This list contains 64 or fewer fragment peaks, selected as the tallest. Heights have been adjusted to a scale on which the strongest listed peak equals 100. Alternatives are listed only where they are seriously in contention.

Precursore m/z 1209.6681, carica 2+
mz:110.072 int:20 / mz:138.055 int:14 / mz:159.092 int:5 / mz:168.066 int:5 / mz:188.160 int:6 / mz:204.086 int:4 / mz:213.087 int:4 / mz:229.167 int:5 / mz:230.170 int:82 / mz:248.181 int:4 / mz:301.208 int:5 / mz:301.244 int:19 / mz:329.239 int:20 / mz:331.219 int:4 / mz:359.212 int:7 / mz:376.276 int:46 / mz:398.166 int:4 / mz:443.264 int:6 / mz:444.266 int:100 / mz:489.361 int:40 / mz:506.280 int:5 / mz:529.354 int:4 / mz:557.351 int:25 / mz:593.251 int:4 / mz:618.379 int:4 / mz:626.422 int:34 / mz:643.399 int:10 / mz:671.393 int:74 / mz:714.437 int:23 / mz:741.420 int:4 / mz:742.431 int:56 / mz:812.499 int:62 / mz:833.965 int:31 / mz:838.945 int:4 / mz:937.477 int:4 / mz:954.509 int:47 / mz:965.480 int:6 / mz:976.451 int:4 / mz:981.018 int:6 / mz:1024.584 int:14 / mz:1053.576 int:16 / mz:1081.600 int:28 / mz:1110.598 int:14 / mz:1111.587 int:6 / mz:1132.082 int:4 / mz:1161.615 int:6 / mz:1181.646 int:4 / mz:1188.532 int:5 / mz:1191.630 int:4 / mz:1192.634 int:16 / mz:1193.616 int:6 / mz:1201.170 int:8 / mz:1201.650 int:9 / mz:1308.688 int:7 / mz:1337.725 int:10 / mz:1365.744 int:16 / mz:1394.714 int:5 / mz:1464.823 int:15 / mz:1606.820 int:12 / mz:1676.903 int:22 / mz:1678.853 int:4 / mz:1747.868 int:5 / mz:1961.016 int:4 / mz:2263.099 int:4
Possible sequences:
#1 (+229.16)-VDINAPDVGVQGPDWHLK(+229.16) (0.99)
Mods: a TMT 6/10/11-plex tag on the N-terminus and a TMT 6/10/11-plex tag on K18
Monoisotopic mass: 2417.3109 Da
Precursor mass error: +4.4 ppm
Backbone bonds with an ion: 14 of 17
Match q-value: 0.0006
Protein match: Neuroblast differentiation-associated protein AHNAK (AHNAK, Q09666)
Location: 2620-2637
Organism: Homo sapiens
Order taken from the database: P6-D7, V10-Q11, P13-D14
Marked peaks:
- Imm-H, 110.072
- Imm-W, 159.092
- internal PD, 213.087
- intact tag, 230.170
- a1, 301.244
- b1, 329.239
- y1, 376.276
- internal NAPD, 398.166
- b2, 444.266
- y2, 489.361
- a3, 529.354
- b3, 557.351
- y3, 626.422
- a4, 643.399
- b4, 671.393
- a5, 714.437
- b5, 742.431
- y4, 812.499
- y13^2+, 838.945
- b7-NH3, 937.477
- b7, 954.509
- b16^2+, 965.480
- y6, 1024.584
- b8, 1053.576
- y7, 1081.600
- b9, 1110.598
- b10-NH3, 1192.634
- b11, 1337.725
- y10, 1365.744
- y11, 1464.823
- b14, 1606.820
- y13, 1676.903

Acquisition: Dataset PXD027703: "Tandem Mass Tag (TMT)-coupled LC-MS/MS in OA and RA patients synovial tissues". The origin of the sample is Homo sapiens. Sample details: run type: fraction series; material: synovial tissue; mixed groups: rheumatoid arthritis pools and osteoarthritis pools; extract: high pH reversed-phase peptide fraction. Proteolysis was carried out with trypsin. Instrument: Q Exactive; fragmentation: HCD.